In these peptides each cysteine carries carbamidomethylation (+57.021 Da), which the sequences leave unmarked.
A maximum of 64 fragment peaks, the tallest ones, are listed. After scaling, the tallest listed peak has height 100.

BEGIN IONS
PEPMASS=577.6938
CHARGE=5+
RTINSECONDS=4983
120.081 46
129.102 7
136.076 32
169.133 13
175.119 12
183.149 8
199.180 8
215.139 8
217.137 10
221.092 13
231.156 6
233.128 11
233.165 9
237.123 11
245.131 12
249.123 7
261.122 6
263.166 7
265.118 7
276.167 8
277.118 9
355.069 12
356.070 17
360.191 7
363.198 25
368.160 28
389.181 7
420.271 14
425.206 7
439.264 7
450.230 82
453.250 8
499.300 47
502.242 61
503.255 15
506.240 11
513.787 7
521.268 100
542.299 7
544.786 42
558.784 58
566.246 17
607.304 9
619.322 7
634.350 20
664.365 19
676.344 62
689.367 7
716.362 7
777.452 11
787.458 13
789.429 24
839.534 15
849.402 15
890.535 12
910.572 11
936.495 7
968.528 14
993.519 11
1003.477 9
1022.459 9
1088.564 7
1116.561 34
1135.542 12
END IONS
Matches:
#1 LSTHLHCPGIPYQDK(gg)FELLASSTR: good
Molecular formula: C127H198N36O39S; Precursor error: -0.4 ppm; Bonds covered: 11 of 23; Source protein: Oxysterol-binding protein (A0A0F7SPA0); Taxon: Phaffia rhodozyma; Precursor neutral mass: 2883.433 Da; Order not shown by the fragments: L1-H6, P8-G9, Y12-L18
Explained peaks: 521.268 is y5+, 450.230 is y4+, 502.242 is b9++, 558.784 is b10++, 120.081 is F immonium, 1116.561 is b10+, 136.076 is Y immonium, 363.198 is y3+, 634.350 is y6+, 503.255 is y5-H2O+, 849.402 is b7+, 175.119 is y1+, 233.128 is internal PY-CO, 1003.477 is b9+, 277.118 is internal FE, 607.304 is b11++, 276.167 is y2+, 389.181 is internal PYQ, 1088.564 is a10+, 425.206 is b7++, 689.367 is b6+, 249.123 is internal FE-CO, 261.122 is internal PY

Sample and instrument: Species of origin: Phaffia rhodozyma. Experimental condition: strain: CBS 6938; genotype: wild type; material: cells; time: 12 h culture; extract: K-ε-GG ubiquitin remnant peptide enrichment. Proteins were subjected to digestion with trypsin. Fragment spectra were generated by HCD and measured on Q Exactive HF-X.